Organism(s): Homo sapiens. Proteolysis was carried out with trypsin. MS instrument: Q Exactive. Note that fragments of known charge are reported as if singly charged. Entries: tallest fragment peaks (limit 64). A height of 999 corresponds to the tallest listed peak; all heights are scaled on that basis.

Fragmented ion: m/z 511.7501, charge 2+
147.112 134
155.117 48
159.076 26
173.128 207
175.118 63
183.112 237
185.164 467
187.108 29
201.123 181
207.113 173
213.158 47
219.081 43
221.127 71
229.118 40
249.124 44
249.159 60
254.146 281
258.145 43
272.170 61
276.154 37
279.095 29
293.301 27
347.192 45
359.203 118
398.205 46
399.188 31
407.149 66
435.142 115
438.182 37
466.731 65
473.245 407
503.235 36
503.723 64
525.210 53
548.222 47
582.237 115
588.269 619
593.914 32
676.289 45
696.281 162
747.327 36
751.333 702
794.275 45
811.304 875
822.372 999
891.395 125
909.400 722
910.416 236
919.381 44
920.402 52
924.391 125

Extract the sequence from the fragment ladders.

A neutral mass of 1021.486 Da follows from the precursor at m/z 511.7501 with charge 2+.

y series, reading in from the C-terminus, initial value water plus a proton (19.018):
y1 175.118: +156.100 = R
y2 272.170: +97.052 = P
y3 359.203: +87.033 = S
y4 473.245: +114.042 = N
y5 588.269: +115.024 = D
y7 822.372: +234.103 = a gap that may be A + Y, or F + S, or H + P (this step gives no order)
y8 909.400: +87.028 = S
Final y -> MH+: 113.09 = L/I

So far the sequence reads LS<234.103>DNSPR, with masses in place of the unread parts. Mass does not tell L from I, so L stands for either.

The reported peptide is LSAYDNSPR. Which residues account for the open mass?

234.103 Da is AY, whose residues add up to 234.100.
Its calculated mass is 1021.483 Da, and the precursor gives 1021.486.

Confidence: secure, 99%
Annotated peaks:
- y1, 175.118
- y2, 272.170
- y3, 359.203
- y4, 473.245
- y5, 588.269
- y7, 822.372
- y8, 909.400
- b2, 201.123
- y8-H2O, 891.395
- b2-H2O, 183.112
- b3-H2O, 254.146
- a2, 173.128
- precursor-NH3^2+, 503.235
- int SA, 159.076
- int YD, 279.095